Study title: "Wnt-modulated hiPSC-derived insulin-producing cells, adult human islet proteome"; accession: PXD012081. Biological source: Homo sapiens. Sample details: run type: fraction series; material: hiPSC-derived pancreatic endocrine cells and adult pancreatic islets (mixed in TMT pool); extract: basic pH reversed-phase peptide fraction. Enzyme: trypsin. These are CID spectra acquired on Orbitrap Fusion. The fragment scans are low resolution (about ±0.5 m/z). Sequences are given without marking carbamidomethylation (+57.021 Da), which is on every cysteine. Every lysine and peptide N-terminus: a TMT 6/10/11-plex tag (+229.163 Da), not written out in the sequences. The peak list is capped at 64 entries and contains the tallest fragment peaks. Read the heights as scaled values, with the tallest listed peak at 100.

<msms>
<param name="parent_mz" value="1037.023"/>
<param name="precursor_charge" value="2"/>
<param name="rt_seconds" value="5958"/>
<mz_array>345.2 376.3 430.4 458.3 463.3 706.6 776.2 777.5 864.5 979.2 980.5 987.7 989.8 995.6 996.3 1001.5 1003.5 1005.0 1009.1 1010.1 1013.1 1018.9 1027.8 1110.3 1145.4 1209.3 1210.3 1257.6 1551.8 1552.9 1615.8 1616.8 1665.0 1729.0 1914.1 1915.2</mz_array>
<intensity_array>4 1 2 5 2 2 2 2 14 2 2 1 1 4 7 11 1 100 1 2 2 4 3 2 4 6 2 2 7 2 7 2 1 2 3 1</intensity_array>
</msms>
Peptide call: DIPNM[Oxidation]FMDSAGSVSK
ID confidence: 98%
Theoretical neutral mass: 2072.0324 Da
Bond coverage: 7 of 14
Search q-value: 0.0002
Protein: Erlin-2 (ERLIN2, O94905)
Taxon: Homo sapiens
Residues the ladder does not order: P3-D8, G11-V13
Interpreted peaks:
345.2,b1
376.3,y1
430.4,a2
458.3,b2
463.3,y2
706.6,y5
777.5,y6
864.5,y7
1027.8,prec-H2O(2+)
1209.3,b8
1210.3,b8 isotope
1615.8,y13
1616.8,y13 isotope